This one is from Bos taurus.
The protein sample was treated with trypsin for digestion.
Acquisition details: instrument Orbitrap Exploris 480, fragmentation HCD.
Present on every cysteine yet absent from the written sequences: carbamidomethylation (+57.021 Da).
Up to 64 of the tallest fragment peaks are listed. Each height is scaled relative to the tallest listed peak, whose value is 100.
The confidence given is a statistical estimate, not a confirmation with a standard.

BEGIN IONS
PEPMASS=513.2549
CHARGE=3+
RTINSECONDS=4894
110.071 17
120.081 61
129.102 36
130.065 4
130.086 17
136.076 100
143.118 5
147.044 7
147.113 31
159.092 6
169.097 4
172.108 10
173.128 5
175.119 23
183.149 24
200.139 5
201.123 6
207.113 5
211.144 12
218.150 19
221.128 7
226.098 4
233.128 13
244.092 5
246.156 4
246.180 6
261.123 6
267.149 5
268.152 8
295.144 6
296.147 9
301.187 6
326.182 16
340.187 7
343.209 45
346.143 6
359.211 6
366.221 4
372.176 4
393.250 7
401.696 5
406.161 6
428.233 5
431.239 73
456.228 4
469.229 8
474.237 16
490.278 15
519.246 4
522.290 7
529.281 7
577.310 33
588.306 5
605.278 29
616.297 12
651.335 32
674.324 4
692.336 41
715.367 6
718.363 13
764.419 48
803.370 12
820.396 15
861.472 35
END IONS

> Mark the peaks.
120.08 is immonium F | 343.21 is y3 | 692.34 is y6 | 577.31 is y5 | 605.28 is b5 | 175.12 is y1 | 474.24 is b4 | 326.18 is y3-NH3 | 820.40 is y7 | 490.28 is y4 | 718.36 is b6 | 803.37 is y7-NH3 | 172.11 is y3++ | 359.21 is b3 | 346.14 is int MVD | 401.70 is y7-H2O++ | 674.32 is y6-H2O | 456.23 is b4-H2O | 246.16 is y2

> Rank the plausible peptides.
1) KMVDMLQDSFPAR [99%]
Likely co-fragmented peptide: YPLEEFVK, charge 2, m/z 512.77; its peaks: 147.11 is y1 | 246.18 is y2 | 261.12 is b2 | 393.25 is y3 | 522.29 is y4 | 651.34 is y5 | 764.42 is y6 | 861.47 is y7